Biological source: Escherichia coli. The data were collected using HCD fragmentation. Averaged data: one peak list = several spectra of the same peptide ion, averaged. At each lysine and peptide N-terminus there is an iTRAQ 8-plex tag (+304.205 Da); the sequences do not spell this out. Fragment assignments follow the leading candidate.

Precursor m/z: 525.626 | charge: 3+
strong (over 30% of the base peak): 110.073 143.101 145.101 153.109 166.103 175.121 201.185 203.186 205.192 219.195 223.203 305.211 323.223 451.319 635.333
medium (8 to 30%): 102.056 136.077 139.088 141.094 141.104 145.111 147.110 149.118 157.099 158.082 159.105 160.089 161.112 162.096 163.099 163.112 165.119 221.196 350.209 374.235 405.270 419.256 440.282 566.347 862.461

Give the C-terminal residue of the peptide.
It is lysine (K).

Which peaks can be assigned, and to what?
451.319 → y1 +K
566.347 → y2 +D
419.256 → b1 +N
635.333 → b3 +TD
862.461 → b5 +IN
305.211 → tag ion

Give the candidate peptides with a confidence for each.
NTDINFDK
Match probability: 0.99
Also possible: none

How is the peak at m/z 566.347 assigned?
The signal at m/z 566.347 is annotated y2: the last 2 residues (DK), charge 1+.

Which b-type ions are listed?
b1, b3 and b5.

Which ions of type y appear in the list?
y1 and y2.